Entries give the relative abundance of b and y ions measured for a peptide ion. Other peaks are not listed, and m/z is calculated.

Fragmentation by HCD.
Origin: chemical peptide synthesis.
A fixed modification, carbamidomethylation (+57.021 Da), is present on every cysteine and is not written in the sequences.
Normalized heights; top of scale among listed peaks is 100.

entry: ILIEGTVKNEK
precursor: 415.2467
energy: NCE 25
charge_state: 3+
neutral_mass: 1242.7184
mz_values: [147.113, 227.175, 259.650, 276.155, 309.184, 340.259, 359.708, 388.219, 390.198, 452.740, 509.282, 518.293, 565.824, 617.362, 718.409, 775.431, 904.473, 1017.557]
intensity_values: [2, 19, 1, 1, 1, 1, 1, 9, 3, 20, 100, 5, 55, 3, 2, 24, 20, 1]
assignment: ["y1", "b2", "y4(2+)", "y2", "y5(2+)", "b3", "y6(2+)", "y7(2+)", "y3", "y8(2+)", "y9(2+)", "y4", "y10(2+)", "y5", "y6", "y7", "y8", "y9"]

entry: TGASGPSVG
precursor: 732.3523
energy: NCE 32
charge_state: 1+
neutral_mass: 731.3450
mz_values: [159.076, 175.108, 317.146, 359.193, 374.167, 416.214, 503.246, 657.320]
intensity_values: [11, 12, 15, 100, 23, 33, 14, 14]
assignment: ["b2", "y2", "b4", "y4", "b5", "y5", "y6", "b8"]

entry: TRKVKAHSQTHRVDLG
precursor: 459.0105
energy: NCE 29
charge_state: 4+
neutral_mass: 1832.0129
mz_values: [189.123, 307.211, 386.251, 411.259, 450.241, 477.608, 548.973, 559.320, 569.328, 575.292, 586.668, 610.810, 613.414, 696.379]
intensity_values: [5, 9, 7, 14, 10, 6, 100, 7, 6, 10, 23, 11, 5, 7]
assignment: ["y2", "b5(2+)", "b3", "b7(2+)", "y12(3+)", "b12(3+)", "b14(3+)", "y5", "b10(2+)", "y10(2+)", "b15(3+)", "y11(2+)", "b5", "y6"]

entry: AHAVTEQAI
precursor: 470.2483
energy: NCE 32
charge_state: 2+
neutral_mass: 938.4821
mz_values: [132.102, 203.139, 209.103, 280.140, 305.153, 369.182, 379.209, 480.257, 609.299, 737.358, 808.395]
intensity_values: [100, 54, 40, 73, 9, 8, 64, 32, 77, 73, 23]
assignment: ["y1", "y2", "b2", "b3", "b6(2+)", "b7(2+)", "b4", "b5", "b6", "b7", "b8"]

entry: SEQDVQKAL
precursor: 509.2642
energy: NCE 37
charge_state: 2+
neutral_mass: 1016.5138
mz_values: [132.102, 203.139, 217.082, 279.684, 331.234, 345.140, 459.293, 460.167, 558.361, 559.236, 673.388, 687.294, 801.446, 886.427]
intensity_values: [53, 30, 100, 1, 98, 19, 27, 44, 16, 17, 20, 5, 11, 8]
assignment: ["y1", "y2", "b2", "y5(2+)", "y3", "b3", "y4", "b4", "y5", "b5", "y6", "b6", "y7", "b8"]

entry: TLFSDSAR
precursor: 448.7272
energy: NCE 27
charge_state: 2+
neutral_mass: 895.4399
mz_values: [175.119, 215.139, 333.188, 341.661, 362.207, 398.203, 448.215, 535.247, 682.315, 795.400]
intensity_values: [2, 25, 8, 5, 2, 1, 7, 27, 100, 2]
assignment: ["y1", "b2", "y3", "y6(2+)", "b3", "y7(2+)", "y4", "y5", "y6", "y7"]

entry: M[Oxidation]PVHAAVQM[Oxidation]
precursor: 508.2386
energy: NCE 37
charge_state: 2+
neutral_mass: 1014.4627
mz_values: [166.053, 241.115, 245.095, 276.634, 294.112, 312.152, 344.164, 361.686, 393.180, 481.223, 552.260, 623.297, 672.313, 722.365, 850.424, 868.435]
intensity_values: [100, 3, 9, 18, 11, 17, 17, 3, 2, 22, 29, 74, 1, 34, 6, 1]
assignment: ["y1", "b4(2+)", "b2", "b5(2+)", "y2", "b6(2+)", "b3", "b7(2+)", "y3", "b4", "b5", "b6", "y6", "b7", "b8", "y8"]

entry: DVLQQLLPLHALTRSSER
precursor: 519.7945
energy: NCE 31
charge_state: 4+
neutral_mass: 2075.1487
mz_values: [175.119, 215.103, 304.162, 328.187, 352.856, 368.191, 390.551, 422.902, 424.733, 456.245, 460.251, 460.597, 478.226, 498.291, 528.781, 540.978, 579.338, 584.304, 585.323, 621.358, 633.849, 690.391, 697.388, 746.933, 810.472, 810.963, 874.992, 919.496, 1266.691]
intensity_values: [4, 23, 1, 4, 5, 1, 1, 27, 2, 1, 8, 7, 1, 1, 17, 1, 1, 2, 7, 1, 100, 25, 1, 21, 1, 23, 1, 1, 1]
assignment: ["y1", "b2", "y2", "b3", "y9(3+)", "y6(2+)", "y10(3+)", "y11(3+)", "y7(2+)", "b4", "y8(2+)", "y12(3+)", "y4", "y13(3+)", "y9(2+)", "y14(3+)", "b10(2+)", "b5", "y10(2+)", "y16(3+)", "y11(2+)", "y12(2+)", "b6", "y13(2+)", "b7", "y14(2+)", "y15(2+)", "y8", "y11"]

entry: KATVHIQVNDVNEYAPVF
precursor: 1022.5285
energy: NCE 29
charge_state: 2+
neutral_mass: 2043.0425
mz_values: [166.086, 200.139, 265.155, 301.187, 362.207, 400.255, 433.245, 537.314, 553.801, 596.308, 603.336, 650.398, 660.357, 724.878, 778.457, 806.410, 839.393, 841.928, 877.525, 890.455, 939.989, 958.481, 991.568, 1106.595, 1205.664, 1319.707, 1448.749, 1611.812, 1682.850]
intensity_values: [1, 1, 8, 1, 100, 2, 20, 5, 4, 2, 3, 9, 8, 28, 5, 21, 1, 48, 7, 12, 13, 1, 3, 5, 7, 2, 3, 2, 2]
assignment: ["y1", "b2", "y2", "b3", "y3", "b4", "y4", "b5", "b10(2+)", "y5", "b11(2+)", "b6", "b12(2+)", "b13(2+)", "b7", "b14(2+)", "y7", "b15(2+)", "b8", "b16(2+)", "b17(2+)", "y17(2+)", "b9", "b10", "b11", "b12", "b13", "b14", "b15"]

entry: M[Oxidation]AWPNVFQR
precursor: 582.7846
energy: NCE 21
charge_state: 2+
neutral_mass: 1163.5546
mz_values: [175.119, 219.080, 303.178, 380.709, 405.159, 450.246, 473.748, 502.212, 549.314, 663.357, 715.323, 760.410, 862.392, 946.489, 1017.526]
intensity_values: [3, 15, 2, 2, 58, 7, 17, 2, 2, 3, 3, 100, 1, 18, 2]
assignment: ["y1", "b2", "y2", "y6(2+)", "b3", "y3", "y7(2+)", "b4", "y4", "y5", "b6", "y6", "b7", "y7", "y8"]